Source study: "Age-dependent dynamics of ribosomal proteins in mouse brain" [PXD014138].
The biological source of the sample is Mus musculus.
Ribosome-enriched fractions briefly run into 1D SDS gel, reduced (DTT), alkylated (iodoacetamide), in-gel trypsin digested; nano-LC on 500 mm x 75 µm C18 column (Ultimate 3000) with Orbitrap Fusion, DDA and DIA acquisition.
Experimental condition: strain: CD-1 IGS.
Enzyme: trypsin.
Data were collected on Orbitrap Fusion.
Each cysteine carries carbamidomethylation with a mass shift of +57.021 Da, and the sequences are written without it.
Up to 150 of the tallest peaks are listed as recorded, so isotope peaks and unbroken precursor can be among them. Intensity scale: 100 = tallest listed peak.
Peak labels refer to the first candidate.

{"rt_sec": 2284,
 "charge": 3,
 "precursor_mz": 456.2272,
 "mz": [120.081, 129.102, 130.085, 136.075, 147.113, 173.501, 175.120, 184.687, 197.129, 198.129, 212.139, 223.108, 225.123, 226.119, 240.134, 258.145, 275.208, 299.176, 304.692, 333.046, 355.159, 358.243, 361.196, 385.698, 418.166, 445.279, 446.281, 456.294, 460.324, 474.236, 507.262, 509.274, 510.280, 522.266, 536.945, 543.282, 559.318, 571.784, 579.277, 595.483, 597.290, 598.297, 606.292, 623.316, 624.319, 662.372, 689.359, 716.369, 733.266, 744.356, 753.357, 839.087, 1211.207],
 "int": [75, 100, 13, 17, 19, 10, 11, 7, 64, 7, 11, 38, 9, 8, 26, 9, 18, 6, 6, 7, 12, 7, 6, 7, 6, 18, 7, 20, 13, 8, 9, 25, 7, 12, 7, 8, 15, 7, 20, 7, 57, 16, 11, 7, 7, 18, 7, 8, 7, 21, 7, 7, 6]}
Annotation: y1 at 147.113 | y2 at 275.208 | y4 at 509.274 | y5 at 623.316 | y6²⁺ at 385.698 | y8²⁺ at 507.262 | y9²⁺ at 571.784 | b2 at 225.123 | b5 at 597.290 | b6 at 744.356 | y1-H2O at 129.102 | y1-NH3 at 130.085 | y3-CH4SO at 358.243 | y4-CH4SO at 445.279 | y5-CH4SO at 559.318 | y5-NH3 at 606.292 | y6-NH3 at 753.357 | b5-H2O at 579.277 | a2 at 197.129 | int. EK-H2O at 240.134 | int. EK at 258.145 | imm. F at 120.081 | a2 iso1 at 198.129 | y4-CH4SO iso1 at 446.281 | y4 iso1 at 510.280 | b5 iso1 at 598.297
Peptide matches:
1) [Gln->pyro-Glu]-QLEKDFNSM[Oxidation]KK (confidence 0.99)
Modifications: cyclisation to pyroglutamate on the N-terminus and oxidation on M9 | Elemental formula: C59H95N15O20S | Calculated mass: 1365.6599 Da | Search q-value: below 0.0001 | Source protein: Large ribosomal subunit protein uL3 (Rpl3, P27659) | Measured neutral mass: 1365.660 Da